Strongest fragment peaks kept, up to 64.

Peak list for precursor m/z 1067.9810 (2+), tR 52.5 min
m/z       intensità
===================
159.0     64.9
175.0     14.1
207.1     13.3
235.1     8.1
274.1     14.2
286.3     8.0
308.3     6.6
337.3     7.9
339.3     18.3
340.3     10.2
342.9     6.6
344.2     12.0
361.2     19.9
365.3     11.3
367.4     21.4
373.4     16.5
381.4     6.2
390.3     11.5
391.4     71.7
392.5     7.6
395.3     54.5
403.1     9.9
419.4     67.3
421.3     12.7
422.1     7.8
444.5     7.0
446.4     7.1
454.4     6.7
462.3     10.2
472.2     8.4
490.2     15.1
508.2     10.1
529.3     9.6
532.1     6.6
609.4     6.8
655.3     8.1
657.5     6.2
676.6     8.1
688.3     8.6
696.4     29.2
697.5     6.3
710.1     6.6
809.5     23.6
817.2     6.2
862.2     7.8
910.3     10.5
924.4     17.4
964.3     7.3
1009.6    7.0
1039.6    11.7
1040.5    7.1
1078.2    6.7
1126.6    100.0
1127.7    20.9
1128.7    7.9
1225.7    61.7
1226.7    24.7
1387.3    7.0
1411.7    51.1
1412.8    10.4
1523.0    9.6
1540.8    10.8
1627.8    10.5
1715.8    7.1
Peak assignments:
- imm(W), 159.0
- y1, 175.0
- a2, 207.1
- b2, 235.1
- y2-NH3, 344.2
- y2, 361.2
- b3-H2O, 403.1
- b3, 421.3
- y3-H2O, 444.5
- y3, 462.3
- b4-H2O, 490.2
- b4, 508.2
- y4, 609.4
- y5, 696.4
- y5 isotope, 697.5
- y6, 809.5
- b7, 910.3
- y7, 924.4
- b8, 1009.6
- y8, 1039.6
- y8 isotope, 1040.5
- y9, 1126.6
- y9 isotope, 1127.7
- y10, 1225.7
- y10 isotope, 1226.7
- y11, 1411.7
- y11 isotope, 1412.8
- y12, 1540.8
- y13, 1627.8
Top hit: SFWSSEWVSDDISFTWR (99%)
PTMs: none; Chemical formula: C100H131N23O30; Theoretical neutral mass: 2133.9432 Da; Matched intensity: 56%; Backbone bonds with an ion: 15 of 16; Species: Mus musculus; Observed mass: 2133.947 Da; Residues the ladder does not order: S1-F2

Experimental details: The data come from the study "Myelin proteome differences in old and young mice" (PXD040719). Species of origin: Mus musculus. Protein cleavage by trypsin. Which instrument and fragmentation? Orbitrap Fusion Lumos and HCD. Fragment m/z values are accurate only to about 0.5.